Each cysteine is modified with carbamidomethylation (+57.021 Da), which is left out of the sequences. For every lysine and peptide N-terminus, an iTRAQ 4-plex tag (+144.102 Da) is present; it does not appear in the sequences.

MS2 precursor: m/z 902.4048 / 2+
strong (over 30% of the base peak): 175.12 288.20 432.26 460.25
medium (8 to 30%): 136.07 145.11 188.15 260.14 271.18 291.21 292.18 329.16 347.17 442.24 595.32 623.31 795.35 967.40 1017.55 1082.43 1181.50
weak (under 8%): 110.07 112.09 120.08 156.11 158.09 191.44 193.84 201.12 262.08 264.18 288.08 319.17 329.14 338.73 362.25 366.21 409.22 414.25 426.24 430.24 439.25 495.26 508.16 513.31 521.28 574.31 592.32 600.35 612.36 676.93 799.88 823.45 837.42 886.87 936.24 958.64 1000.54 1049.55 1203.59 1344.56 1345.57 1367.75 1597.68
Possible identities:
1) DSLYVDGDCTMDIR - 99%
Modified residues: only the fixed ones
Molecular formula: C71[13C]3H118N19[15N]O28S2
Theoretical neutral mass: 1802.7937 Da
Share of listed intensity explained: 70%
Bonds covered: 9 of 13
Protein match: Profilin-2 (Pfn2, Q9JJV2)
Position in protein: 76-89
Protein's organism: Mus musculus
Precursor neutral mass: 1802.795 Da
Order not fixed by the main ion series: G7-D8, C9-D12
Annotation: 112.09 imm. R-NH3, 136.07 imm. Y, 145.11 intact tag, 158.09 y1-NH3, 175.12 y1, 201.12 internal-SL, 260.14 b1, 262.08 internal-CT, 271.18 y2-NH3, 288.08 internal-DGD, 288.20 y2, 319.17 a2, 329.16 b2-H2O, 347.17 b2, 432.26 a3, 442.24 b3-H2O, 460.25 b3, 508.16 internal-DCTM, 595.32 a4, 623.31 b4, 795.35 y6, 837.42 b6, 967.40 y8, 1082.43 y9, 1181.50 y10, 1344.56 y11, 1345.57 y11 13C

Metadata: organism=Mus musculus. Conditions of this sample: material: sperm; itraq mix: Cmtm4 knockout and wild type. The peptides result from digestion with trypsin. MS instrument: Q Exactive.